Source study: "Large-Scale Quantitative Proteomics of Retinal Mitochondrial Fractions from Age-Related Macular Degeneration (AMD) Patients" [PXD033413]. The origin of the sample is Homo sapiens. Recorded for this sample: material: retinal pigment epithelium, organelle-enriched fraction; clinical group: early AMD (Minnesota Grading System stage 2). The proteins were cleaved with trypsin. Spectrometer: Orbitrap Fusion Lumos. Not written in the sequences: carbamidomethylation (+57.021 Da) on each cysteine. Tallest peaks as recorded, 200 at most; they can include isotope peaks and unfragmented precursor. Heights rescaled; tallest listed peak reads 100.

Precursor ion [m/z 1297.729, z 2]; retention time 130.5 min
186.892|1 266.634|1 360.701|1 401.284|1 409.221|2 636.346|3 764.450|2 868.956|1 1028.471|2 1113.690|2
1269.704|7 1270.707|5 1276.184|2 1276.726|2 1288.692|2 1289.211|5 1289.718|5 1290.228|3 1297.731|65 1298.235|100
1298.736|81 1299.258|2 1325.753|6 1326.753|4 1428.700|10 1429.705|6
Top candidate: LIQQFLTLRPDQQLHIFNTLR
Confidence in the match: 60%
Alternatives: something unlisted - 40%
Labelled peaks: y10+ = 1269.704, b9+ = 1113.690, b11+ +PD = 1325.753, p-NH3++ = 1289.211, p++ = 1297.731, y10+ iso1 = 1270.707, p-NH3++ iso1 = 1289.718, p-NH3++ iso2 = 1290.228, p++ iso1 = 1298.235, p++ iso2 = 1298.736, b11+ iso1 = 1326.753